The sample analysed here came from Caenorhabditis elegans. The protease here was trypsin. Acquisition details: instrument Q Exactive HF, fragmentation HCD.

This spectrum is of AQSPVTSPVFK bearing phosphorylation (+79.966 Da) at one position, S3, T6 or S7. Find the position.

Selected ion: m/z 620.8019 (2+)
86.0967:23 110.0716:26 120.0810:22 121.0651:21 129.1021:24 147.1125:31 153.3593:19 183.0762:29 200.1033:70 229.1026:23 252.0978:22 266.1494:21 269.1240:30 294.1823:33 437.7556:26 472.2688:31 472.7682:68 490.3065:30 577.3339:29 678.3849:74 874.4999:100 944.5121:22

Judged by y8++ at 437.7556, y6+ at 678.3849 and y8+ at 874.4999, the fit is to S3 and not to T6. S3 accounts for y5+ at 577.3339, y6+ at 678.3849 and y8+ at 874.4999, which S7 cannot do. site: S3 | peptide: AQS[+79.9663]PVTSPVFK.

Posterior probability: 0.99
Fragment assignments:
y1+: 147.1125
y2+: 294.1823
y4+: 490.3065
y5+: 577.3339
y6+: 678.3849
y8+: 874.4999
y8++: 437.7556
b2+: 200.1033
y1-H2O+: 129.1021
y9-H3PO4++: 472.2688
b2-NH3+: 183.0762
b3-H3PO4+: 269.1240
F immonium: 120.0810